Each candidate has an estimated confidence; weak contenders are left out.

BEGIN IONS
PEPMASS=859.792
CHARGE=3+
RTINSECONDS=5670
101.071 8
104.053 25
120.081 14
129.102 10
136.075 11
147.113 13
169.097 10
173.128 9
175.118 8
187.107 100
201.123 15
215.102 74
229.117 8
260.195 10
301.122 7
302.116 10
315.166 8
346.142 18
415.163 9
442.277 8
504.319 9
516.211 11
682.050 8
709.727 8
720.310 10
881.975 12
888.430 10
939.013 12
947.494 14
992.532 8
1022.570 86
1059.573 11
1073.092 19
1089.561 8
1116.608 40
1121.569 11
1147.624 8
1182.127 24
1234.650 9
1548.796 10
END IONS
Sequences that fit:
#1 DVMSTPAITLSADKTVSDAAVLMLK [0.90]
Mods: none
Formula: C111H193N27O38S2
Matched intensity: 72%
Stretches of unproven order: D1-V2, P6-I8, T9-V21, L22-M23
Assignments: y1 147.113; y2 260.195; y4 504.319; y17++ 881.975; y20++ 1022.570; y21++ 1073.092; y22++ 1116.608; y23++ 1182.127; b2 215.102; b3 346.142; y1-H2O 129.102; b4-H2O 415.163; b5-H2O 516.211; a2 187.107; int. PA 169.097; int. LS-CO 173.128; int. LS 201.123; int. ADK 315.166; imm M 104.053

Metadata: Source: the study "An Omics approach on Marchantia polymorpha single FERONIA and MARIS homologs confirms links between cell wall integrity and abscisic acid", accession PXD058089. The sample was sourced from Marchantia polymorpha. Thalli with rhizoids ground, urea/DTT extraction, chloroform-methanol precipitation, trypsin digest; pooled library SCX StageTip fractionation; EASY-nLC 1200 C18 nanoLC, Q Exactive Plus, data-dependent Top15 HCD. Sample conditions: run type: fraction series; material: thallus with rhizoids; pooled conditions: Tak-1, Tak-2, Mpfer-1, Mpmri-1; extract: strong cation exchange fractionation; fraction: SCX fraction 7. Proteins were proteolysed with trypsin. Fragmentation: HCD; instrument: Q Exactive Plus.